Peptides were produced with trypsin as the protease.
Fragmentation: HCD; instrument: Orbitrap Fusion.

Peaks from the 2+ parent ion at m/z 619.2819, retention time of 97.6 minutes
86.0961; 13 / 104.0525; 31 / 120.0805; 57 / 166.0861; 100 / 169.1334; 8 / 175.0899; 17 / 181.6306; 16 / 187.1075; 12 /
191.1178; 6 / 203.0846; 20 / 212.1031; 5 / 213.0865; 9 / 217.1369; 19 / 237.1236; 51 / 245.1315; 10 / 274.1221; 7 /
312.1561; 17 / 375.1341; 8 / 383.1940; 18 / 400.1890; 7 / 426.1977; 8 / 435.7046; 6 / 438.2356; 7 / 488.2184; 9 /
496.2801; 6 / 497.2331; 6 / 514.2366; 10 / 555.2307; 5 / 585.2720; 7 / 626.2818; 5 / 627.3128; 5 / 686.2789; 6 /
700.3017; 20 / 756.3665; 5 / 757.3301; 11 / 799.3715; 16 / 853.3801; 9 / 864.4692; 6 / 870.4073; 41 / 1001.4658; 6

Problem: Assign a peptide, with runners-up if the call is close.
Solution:
* IMENPDVAMAF - almost certain, 99%

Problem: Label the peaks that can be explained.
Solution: L/I immonium 86.0961, M immonium 104.0525, F immonium 120.0805, y1+ 166.0861, int AM-CO 175.0899, int AM 203.0846, int NP 212.1031, int PD 213.0865, a2+ 217.1369, y2+ 237.1236, b2+ 245.1315, int AMA 274.1221, int PDV 312.1561, int MEN 375.1341, int PDVA 383.1940, int NPDV 426.1977, b4+ 488.2184, int PDVAM 514.2366, b5+ 585.2720, b6+ 700.3017, b7+ 799.3715, b8-NH3+ 853.3801, b8+ 870.4073

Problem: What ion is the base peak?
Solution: m/z 166.0861 = y1+; the last residue (F), charge 1+.

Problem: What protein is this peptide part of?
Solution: Protein TIC 40, chloroplastic (TIC40, Q9FMD5), residues 393 to 403; number of other genes with the same peptide: 2.